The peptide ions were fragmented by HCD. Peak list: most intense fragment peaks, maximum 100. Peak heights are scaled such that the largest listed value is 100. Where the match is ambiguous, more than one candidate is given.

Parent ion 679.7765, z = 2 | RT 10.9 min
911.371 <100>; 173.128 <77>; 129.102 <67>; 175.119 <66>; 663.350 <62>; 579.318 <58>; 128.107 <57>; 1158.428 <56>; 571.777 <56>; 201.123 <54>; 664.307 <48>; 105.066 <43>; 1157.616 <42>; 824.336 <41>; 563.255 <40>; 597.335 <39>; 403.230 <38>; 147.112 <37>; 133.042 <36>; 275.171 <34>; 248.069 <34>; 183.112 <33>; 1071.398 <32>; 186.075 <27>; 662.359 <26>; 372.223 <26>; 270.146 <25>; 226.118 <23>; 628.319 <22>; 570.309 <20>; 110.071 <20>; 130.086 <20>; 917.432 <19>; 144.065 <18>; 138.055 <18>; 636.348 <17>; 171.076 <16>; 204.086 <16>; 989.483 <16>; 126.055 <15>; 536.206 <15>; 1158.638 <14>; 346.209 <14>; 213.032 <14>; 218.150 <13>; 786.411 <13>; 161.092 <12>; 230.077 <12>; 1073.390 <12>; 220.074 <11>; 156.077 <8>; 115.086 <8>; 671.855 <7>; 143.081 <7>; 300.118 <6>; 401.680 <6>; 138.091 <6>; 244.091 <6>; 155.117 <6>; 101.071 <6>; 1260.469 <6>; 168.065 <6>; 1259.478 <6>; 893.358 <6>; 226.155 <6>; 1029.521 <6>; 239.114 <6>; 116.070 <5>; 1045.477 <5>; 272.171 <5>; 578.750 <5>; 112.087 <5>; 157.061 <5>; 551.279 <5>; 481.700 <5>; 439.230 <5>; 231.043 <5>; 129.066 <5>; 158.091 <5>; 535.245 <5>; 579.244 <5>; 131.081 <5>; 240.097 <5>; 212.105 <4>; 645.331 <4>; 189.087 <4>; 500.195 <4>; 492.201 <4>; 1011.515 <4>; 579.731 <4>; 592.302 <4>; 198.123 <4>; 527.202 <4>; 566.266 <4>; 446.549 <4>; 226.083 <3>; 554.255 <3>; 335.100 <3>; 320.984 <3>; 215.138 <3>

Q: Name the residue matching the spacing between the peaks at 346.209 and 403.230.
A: The distance between the peaks is 57.021, which fits the residue mass of glycine (G), 57.021.

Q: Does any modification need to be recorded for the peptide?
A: Yes, record carbamidomethylation on C4, carbamidomethylation on C6 and carbamidomethylation on C8.

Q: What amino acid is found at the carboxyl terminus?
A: K = lysine.

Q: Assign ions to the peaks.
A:
y1: 147.112
y2: 218.150
y3: 275.171
y4: 346.209
y5: 403.230
y6: 563.255
y7: 664.307
y8: 824.336
y9: 911.371
y10: 1071.398
y10^2: 536.206
y11: 1158.428
y12: 1259.478
b2: 201.123
y1-H2O: 129.102
y1-NH3: 130.086
y9-H2O: 893.358
y10-H2O^2: 527.202
b2-H2O: 183.112
b3-H2O: 270.146
a2: 173.128
int(SC[Carbamidomethyl]S): 335.100
imm. C(cam): 133.042

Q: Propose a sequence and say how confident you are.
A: VTSC[Carbamidomethyl]SC[Carbamidomethyl]TC[Carbamidomethyl]GAGAK
Confidence: 99%